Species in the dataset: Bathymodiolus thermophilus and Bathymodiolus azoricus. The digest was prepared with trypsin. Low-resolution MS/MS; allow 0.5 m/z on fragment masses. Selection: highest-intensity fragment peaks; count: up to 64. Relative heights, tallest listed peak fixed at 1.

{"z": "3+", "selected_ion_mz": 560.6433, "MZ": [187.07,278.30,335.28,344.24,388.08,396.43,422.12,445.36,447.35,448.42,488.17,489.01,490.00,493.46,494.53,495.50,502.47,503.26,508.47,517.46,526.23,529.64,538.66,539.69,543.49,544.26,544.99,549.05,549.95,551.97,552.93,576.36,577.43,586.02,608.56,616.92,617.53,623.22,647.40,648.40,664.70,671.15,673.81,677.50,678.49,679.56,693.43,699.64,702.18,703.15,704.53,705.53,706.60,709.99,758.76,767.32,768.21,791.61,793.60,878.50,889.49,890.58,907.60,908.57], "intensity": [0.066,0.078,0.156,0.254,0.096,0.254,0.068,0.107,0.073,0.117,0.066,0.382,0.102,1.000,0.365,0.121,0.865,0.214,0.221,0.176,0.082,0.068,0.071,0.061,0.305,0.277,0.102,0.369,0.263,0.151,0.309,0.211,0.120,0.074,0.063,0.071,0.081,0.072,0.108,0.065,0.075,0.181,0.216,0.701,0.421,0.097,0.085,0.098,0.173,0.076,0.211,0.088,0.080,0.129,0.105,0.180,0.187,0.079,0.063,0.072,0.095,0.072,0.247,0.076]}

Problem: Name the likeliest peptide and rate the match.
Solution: SLHILLPDSGAQIGMK - secure

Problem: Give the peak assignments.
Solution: y10^2+ = 502.47, b6 = 677.50, b9^2+ = 489.01, b11^2+ = 552.93, y8^2+ = 396.43, b10-H2O^2+ = 508.47, b13^2+ = 673.81, y5 = 576.36, y7 = 704.53, b10^2+ = 517.46, b14^2+ = 702.18, y3 = 335.28, y4 = 448.42, y6 = 647.40, b8 = 889.49, y7 isotope = 705.53, y8 = 791.61, y2 = 278.30, b12^2+ = 616.92

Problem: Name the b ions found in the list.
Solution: b6, b8, b9, b10, b11, b12, b13 and b14.

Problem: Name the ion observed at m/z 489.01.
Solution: m/z 489.01 is identified as b9^2+, representing the first 9 residues (SLHILLPDS), charge 2+.